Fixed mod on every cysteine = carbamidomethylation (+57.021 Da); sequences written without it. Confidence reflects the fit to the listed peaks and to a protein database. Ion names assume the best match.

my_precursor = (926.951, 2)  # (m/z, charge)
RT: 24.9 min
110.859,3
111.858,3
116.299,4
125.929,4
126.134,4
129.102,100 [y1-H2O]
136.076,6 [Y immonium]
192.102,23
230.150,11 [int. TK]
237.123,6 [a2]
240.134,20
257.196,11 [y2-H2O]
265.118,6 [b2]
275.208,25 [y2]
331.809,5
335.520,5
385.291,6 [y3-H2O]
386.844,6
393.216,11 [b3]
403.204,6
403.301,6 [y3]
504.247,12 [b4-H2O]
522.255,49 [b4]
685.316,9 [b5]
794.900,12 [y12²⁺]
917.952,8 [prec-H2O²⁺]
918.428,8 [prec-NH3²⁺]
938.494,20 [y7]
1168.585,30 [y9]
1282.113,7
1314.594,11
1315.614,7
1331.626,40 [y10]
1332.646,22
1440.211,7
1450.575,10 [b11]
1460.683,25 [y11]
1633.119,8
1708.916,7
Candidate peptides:
1. YTKEYTEYNEEKKK	secure
Modified residues: none; Elemental formula: C83H125N19O29; Calculated mass: 1851.8891 Da; Cleavages seen: 7 of 13; Protein match: STAM-binding protein (STAMBP, O95630); Position in protein: 114-127; Organism: Homo sapiens; Order not fixed by the main ion series: Y1-T2, T6-E7, Y8-E11

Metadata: Species of origin: Homo sapiens. The peptides result from digestion with trypsin. MS/MS fragmentation: HCD.